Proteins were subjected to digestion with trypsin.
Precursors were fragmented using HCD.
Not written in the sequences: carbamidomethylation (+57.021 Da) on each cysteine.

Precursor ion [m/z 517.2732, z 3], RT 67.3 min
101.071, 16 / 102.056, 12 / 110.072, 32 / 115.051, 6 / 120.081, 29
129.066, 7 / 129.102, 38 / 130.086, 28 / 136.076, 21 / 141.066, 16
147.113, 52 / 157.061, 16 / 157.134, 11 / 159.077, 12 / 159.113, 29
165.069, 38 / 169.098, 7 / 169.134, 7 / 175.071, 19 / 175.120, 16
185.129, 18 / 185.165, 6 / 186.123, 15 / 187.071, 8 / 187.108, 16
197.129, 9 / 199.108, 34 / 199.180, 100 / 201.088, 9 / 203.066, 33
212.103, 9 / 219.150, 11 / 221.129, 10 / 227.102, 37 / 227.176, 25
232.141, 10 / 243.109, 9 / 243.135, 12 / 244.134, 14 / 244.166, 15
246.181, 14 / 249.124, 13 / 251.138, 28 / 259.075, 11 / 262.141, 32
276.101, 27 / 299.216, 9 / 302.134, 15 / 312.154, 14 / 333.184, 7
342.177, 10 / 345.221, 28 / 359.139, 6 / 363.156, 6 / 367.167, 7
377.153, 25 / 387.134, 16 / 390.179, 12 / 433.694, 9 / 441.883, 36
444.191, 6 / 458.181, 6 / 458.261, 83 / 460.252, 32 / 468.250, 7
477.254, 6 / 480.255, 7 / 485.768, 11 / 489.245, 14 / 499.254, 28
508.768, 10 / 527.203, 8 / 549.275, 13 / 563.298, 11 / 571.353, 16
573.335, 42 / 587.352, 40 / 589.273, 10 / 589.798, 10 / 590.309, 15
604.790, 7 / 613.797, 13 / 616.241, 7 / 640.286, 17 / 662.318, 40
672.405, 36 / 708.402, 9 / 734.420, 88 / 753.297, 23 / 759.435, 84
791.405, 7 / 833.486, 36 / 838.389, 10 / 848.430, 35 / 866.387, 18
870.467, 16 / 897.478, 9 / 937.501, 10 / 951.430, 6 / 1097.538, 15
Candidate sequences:
* ILPECASAHLPVDK (99%)
Calculated monoisotopic mass: 1548.7970 Da
Mass error: +0.5 ppm
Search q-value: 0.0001
Residues whose order the peaks leave open: A6-A8, P11-V12
Fragment ions:
immonium E	102.056
immonium H	110.072
y1-18	129.102
y1-17	130.086
y1	147.113
a2	199.180
b2	227.176
y2-18	244.134
y2	262.141
internal PVD	312.154
internal PEC	387.134
y12^3	441.883
y4	458.261
y9-18^2	460.252
y10^2	549.275
y5	571.353
y11-18^2	604.790
y11^2	613.797
internal PECASA	616.241
y12^2	662.318
y6	708.402
y9	937.501
y10	1097.538